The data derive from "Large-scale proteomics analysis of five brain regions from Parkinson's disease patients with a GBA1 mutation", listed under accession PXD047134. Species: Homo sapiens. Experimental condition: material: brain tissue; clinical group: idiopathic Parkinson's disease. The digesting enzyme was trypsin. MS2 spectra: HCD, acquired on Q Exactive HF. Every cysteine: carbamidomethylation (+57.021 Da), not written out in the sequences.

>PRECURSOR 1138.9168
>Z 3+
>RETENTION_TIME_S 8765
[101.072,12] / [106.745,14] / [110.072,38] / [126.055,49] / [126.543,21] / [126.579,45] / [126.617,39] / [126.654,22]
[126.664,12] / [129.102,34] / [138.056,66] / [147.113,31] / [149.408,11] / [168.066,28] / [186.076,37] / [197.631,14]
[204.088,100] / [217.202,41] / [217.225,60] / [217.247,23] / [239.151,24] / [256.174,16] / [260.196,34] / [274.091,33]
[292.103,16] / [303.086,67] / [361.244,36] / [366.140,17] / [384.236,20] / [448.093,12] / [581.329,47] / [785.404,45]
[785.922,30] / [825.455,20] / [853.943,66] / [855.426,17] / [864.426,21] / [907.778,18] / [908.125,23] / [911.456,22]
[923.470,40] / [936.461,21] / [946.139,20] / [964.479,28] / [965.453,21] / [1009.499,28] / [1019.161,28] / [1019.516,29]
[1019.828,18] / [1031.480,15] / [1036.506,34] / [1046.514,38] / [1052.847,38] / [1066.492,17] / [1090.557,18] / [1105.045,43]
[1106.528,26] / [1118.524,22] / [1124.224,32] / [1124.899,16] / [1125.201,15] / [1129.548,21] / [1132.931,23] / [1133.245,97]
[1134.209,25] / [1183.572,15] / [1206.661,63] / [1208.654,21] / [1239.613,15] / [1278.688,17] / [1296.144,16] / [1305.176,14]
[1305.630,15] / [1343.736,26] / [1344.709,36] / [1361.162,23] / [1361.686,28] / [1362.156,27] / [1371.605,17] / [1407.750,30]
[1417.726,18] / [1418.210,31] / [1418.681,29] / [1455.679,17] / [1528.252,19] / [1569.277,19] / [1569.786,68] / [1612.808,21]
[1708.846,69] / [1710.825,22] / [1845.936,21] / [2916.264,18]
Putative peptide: VRQPNLETINLEWDHPEHPNGIMIGYTLK - 99%
Error: +2.8 ppm
Intensity explained: 38%
Organism: Homo sapiens
Precursor neutral mass: 3413.729 Da
Residues the ladder does not order: V1-R2, P4-E12, P16-E17, P19-I22, G25-Y26
Peaks accounted for:
precursor-NH3+++	1133.245
b14	1708.846
y14	1569.786
y15++	853.943
y11	1206.661
y5	581.329
y14++	785.404
b18++	1105.045
b15++	923.470
imm H	110.072
y3	361.244
y2	260.196
y1-H2O	129.102
b17++	1036.506
y1	147.113
b12	1407.750
y12	1343.736
b2-NH3	239.151
precursor-H2O+++	1132.931
b23++	1361.162
y16++	911.456
b15	1845.936
b3	384.236
y7	825.455
b27-H2O++	1569.277
b24++	1417.726
b2	256.174
imm Q	101.072